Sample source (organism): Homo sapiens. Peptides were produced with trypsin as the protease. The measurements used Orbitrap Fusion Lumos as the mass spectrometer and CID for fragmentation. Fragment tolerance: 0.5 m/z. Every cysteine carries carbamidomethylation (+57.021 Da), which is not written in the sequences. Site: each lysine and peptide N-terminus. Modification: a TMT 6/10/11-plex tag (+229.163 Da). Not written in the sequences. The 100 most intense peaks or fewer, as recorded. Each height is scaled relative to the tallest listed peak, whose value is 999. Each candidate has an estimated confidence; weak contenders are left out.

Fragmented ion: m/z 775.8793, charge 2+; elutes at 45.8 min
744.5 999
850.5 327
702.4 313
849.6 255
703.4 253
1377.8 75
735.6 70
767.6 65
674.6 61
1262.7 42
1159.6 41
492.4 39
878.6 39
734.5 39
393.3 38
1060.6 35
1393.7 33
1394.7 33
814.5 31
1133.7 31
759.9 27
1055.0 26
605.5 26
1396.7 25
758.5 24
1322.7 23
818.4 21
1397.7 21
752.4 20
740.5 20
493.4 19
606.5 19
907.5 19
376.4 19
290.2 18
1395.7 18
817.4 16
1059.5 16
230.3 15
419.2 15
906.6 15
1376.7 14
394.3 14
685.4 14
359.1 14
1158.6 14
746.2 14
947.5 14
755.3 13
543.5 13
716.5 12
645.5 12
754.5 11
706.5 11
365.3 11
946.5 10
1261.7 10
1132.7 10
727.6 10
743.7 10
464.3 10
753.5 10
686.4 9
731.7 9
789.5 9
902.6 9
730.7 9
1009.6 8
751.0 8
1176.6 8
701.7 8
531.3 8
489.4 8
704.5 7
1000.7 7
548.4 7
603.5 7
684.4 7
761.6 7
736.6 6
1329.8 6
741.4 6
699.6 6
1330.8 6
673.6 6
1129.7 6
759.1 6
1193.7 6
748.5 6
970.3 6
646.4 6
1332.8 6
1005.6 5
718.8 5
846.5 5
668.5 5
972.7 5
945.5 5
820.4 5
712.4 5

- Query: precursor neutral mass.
  1549.744 Da. Working: subtract the proton mass 1.00728 from the m/z, then multiply by 2.

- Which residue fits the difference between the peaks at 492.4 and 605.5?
  Gap of 113.1 observed, consistent with residue mass 113.1 for leucine or isoleucine (L/I).

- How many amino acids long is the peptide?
  11 residues.

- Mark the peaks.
  y(6) (702.4), b(1) (393.3), b(2) (492.4), b(3) (605.5), b(4) (734.5), b(5) (849.6), a(6) (878.6), b(1) M+1 (394.3)

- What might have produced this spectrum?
  YVLEDGPEEDR - 0.99

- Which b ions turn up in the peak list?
  b1, b2, b3, b4 and b5.

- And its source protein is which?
  Tubulin-specific chaperone E (TBCE, Q15813), residues 89 to 99.

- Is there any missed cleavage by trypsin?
  Zero.